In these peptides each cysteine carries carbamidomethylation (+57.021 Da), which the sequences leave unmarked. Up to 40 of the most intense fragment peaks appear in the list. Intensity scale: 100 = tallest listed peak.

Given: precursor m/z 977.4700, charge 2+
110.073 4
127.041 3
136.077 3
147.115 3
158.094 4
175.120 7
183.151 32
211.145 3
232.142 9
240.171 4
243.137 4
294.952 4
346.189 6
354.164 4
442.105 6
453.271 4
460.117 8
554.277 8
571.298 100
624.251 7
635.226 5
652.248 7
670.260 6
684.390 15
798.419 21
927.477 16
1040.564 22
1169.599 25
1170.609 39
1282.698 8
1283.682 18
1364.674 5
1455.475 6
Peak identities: y1-17 158.094, y1 175.120, PI-28 internal 183.151, PI internal 211.145, y2 232.142, LE internal 243.137, y3 346.189, y5-17 554.277, y5 571.298, y6 684.390, y7 798.419, y8 927.477, y9 1040.564, y10 1169.599, y11 1282.698
Possible sequences:
* CN[+0.9840]EGPILELENLPQNGR [good, 95%]
PTMs: deamidation on N2
Cleavages seen: 10 of 16
Organism: Homo sapiens
Order taken from the database: C1-I6, P13-Q14

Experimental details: The sample originates from Homo sapiens. Digest: trypsin. Fragmentation = HCD.